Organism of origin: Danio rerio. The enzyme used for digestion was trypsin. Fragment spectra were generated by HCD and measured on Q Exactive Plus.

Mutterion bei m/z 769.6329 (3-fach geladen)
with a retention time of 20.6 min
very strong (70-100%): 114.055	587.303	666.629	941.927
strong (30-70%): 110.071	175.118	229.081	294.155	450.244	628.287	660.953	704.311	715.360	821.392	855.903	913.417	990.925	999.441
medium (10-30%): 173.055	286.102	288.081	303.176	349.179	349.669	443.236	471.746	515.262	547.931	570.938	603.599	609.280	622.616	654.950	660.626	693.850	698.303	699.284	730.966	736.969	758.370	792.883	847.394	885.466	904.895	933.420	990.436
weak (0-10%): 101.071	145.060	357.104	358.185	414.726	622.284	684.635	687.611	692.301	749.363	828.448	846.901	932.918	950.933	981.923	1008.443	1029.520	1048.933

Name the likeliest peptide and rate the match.
(ac)-ADGDS(ph)GS(ph)ERGGSSGGLQHFQR
Posterior probability: 98%

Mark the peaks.
175.118 is y1, 303.176 is y2, 450.244 is y3, 587.303 is y4, 294.155 is y4++, 715.360 is y5, 358.185 is y5++, 828.448 is y6, 414.726 is y6++, 885.466 is y7, 443.236 is y7++, 471.746 is y8++, 1029.520 is y9, 515.262 is y9++, 693.850 is y13++, 758.370 is y14++, 114.055 is b1, 229.081 is b2, 286.102 is b3, 349.669 is y5-NH3++, 749.363 is y14-H2O++, 792.883 is y15-H3PO4++, 821.392 is y16-H3PO4++, 904.895 is y17-H3PO4++, 736.969 is prec-H3PO4+++, 145.060 is internal-GS, 173.055 is internal-DG, 288.081 is internal-DGD, 101.071 is Imm-Q, 110.071 is Imm-H

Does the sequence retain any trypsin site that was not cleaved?
Yes, 1: after R9.

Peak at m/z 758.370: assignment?
m/z 758.370 = y14++; the last 14 residues (ERGGSSGGLQHFQR), charge 2+.